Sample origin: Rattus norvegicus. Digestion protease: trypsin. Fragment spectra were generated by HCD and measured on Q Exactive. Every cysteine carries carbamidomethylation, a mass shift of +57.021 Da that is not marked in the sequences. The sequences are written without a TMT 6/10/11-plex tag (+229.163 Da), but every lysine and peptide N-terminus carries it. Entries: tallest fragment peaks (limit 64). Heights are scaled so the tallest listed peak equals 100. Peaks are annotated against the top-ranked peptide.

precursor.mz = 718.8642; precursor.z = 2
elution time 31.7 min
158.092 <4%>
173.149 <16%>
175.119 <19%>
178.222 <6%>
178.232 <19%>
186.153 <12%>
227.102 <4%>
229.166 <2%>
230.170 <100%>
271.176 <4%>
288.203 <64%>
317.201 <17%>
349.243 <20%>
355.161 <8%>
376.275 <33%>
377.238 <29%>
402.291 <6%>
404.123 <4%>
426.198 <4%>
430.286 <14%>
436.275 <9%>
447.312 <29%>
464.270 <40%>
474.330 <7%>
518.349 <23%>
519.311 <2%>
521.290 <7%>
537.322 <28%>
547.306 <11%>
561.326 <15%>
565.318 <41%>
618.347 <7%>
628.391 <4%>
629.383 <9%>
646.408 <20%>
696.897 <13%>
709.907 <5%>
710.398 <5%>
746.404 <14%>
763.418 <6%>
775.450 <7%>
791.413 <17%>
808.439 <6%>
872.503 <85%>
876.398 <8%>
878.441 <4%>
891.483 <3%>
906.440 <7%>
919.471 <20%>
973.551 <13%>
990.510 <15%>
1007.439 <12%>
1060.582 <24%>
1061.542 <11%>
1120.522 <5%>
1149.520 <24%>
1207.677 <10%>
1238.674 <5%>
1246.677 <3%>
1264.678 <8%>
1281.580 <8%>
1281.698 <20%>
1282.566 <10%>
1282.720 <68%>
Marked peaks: 175.119 y1 +R, 288.203 y2 +L, 876.398 y7, 1007.439 y8 +M, 1120.522 y9 +L, 317.201 b1 +S, 430.286 b2 +L, 561.326 b3 +M, 618.347 b4 +G, 746.404 b5 +Q, 906.440 b6 +C, 1149.520 b8 +QD, 158.092 y1-NH3, 271.176 y2-NH3, 402.291 a2, 878.441 a6, 404.123 internal-CQD, 230.170 cleaved tag
Sequence: SLMGQCQDLR 0.99
Modified residues: only the fixed ones
Calculated mass: 1435.7115 Da
Mass error: +1.7 ppm
Backbone bonds with an ion: 8 of 9
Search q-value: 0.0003
Neutral mass: 1435.714 Da
Stretches of unproven order: Q7-D8
Probable second peptide in the scan: FSTPEQAAK/2 at m/z 718.91, with 376.275 y1, 447.312 y2, 464.270 b2, 518.349 y3, 565.318 b3, 646.408 y4, 775.450 y5, 791.413 b5, 872.503 y6, 919.471 b6, 973.551 y7, 990.510 b7, 1060.582 y8, 1061.542 b8